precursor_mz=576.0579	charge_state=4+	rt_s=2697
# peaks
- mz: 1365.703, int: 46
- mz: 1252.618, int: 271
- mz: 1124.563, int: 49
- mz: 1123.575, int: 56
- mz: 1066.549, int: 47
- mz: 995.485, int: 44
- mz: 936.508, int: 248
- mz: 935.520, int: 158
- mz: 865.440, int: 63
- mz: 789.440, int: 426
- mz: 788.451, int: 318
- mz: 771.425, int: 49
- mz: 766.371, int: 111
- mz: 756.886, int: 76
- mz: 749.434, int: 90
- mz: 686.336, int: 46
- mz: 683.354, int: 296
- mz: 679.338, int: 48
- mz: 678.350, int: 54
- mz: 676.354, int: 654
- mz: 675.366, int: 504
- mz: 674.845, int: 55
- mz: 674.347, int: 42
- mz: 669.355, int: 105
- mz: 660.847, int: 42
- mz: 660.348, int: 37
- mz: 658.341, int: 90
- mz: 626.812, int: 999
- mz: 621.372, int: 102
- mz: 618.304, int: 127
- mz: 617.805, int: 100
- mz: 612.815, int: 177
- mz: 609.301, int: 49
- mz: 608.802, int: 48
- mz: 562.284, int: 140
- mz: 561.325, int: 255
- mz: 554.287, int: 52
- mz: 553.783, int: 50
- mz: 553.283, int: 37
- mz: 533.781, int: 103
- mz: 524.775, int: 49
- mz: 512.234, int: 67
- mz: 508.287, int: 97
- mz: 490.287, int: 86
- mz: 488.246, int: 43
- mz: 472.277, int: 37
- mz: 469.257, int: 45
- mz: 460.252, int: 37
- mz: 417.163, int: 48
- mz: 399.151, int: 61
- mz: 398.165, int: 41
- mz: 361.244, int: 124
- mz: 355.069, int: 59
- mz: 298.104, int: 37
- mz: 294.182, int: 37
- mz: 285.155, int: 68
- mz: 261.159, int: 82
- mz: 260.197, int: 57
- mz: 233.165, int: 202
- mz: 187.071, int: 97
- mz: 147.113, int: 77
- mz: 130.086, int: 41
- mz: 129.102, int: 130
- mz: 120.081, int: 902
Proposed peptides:
  KELHLQSTEGEIFLNAETIK via the M+1 peak (0.90)
Molecular formula: C102H166N26O34
Calculated monoisotopic mass: 2299.2060 Da
Cleavages seen: 15 of 19
Source protein: Zeta-sarcoglycan (SGCZ, Q96LD1)
Residues: 225-244
Identified fragments:
* 147.11 = y1
* 260.20 = y2
* 361.24 = y3
* 490.29 = y4
* 561.33 = y5
* 675.37 = y6
* 788.45 = y7
* 935.52 = y8
* 508.29 = b4
* 621.37 = b5
* 749.43 = b6
* 469.26 = b8^2
* 1066.55 = b9
* 533.78 = b9^2
* 1123.58 = b10
* 562.28 = b10^2
* 1252.62 = b11
* 626.81 = b11^2
* 1365.70 = b12
* 683.35 = b12^2
* 756.89 = b13^2
* 129.10 = y1-H2O
* 130.09 = y1-NH3
* 472.28 = y4-H2O
* 658.34 = y6-NH3
* 771.43 = y7-NH3
* 460.25 = b8-H2O^2
* 524.78 = b9-H2O^2
* 553.28 = b10-H2O^2
* 553.78 = b10-NH3^2
* 617.81 = b11-H2O^2
* 618.30 = b11-NH3^2
* 674.35 = b12-H2O^2
* 674.85 = b12-NH3^2
* 187.07 = EG internal
* 233.17 = IF-CO internal
* 261.16 = IF internal
* 417.16 = TEGE internal
* 120.08 = imm F
* 554.29 = b10-NH3^2+i

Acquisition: Organism(s): Homo sapiens. Digest: trypsin. Method used for fragmentation: HCD.